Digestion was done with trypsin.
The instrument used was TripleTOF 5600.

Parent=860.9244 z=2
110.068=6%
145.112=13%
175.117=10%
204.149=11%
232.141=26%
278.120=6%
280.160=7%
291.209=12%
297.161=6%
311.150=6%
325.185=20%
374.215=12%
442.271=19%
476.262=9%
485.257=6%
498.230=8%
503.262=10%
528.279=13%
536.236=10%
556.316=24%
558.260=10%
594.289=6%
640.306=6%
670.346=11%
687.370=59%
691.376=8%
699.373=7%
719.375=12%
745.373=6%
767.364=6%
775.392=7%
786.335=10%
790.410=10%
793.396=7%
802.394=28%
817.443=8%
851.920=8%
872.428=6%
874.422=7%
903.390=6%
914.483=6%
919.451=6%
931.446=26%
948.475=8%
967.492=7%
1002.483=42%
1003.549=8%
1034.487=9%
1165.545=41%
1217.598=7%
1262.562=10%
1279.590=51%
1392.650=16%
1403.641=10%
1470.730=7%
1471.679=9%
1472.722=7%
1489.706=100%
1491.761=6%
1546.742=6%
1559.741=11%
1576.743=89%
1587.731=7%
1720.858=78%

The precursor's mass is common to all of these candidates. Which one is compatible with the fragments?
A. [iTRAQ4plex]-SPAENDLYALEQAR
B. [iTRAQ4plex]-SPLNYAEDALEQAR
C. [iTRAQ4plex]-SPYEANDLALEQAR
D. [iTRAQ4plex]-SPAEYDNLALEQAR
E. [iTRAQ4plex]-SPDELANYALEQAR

B, i.e. [iTRAQ4plex]-SPLNYAEDALEQAR. b and y ions matched: 10 for A, 21 for B, 10 for C, 10 for D and 10 for E.

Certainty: 99%
Peak assignments:
m/z 175.117: y1
m/z 374.215: y3
m/z 503.262: y4
m/z 687.370: y6
m/z 802.394: y7
m/z 931.446: y8
m/z 1002.483: y9
m/z 1165.545: y10
m/z 1279.590: y11
m/z 640.306: y11^2
m/z 1392.650: y12
m/z 1489.706: y13
m/z 745.373: y13^2
m/z 232.141: b1
m/z 442.271: b3
m/z 556.316: b4
m/z 719.375: b5
m/z 790.410: b6
m/z 919.451: b7
m/z 1034.487: b8
m/z 1546.742: b13
m/z 670.346: y6-17
m/z 1262.562: y11-17
m/z 1472.722: y13-17
m/z 204.149: a1
m/z 851.920: parent-18^2
m/z 1720.858: parent
m/z 325.185: int(PLN)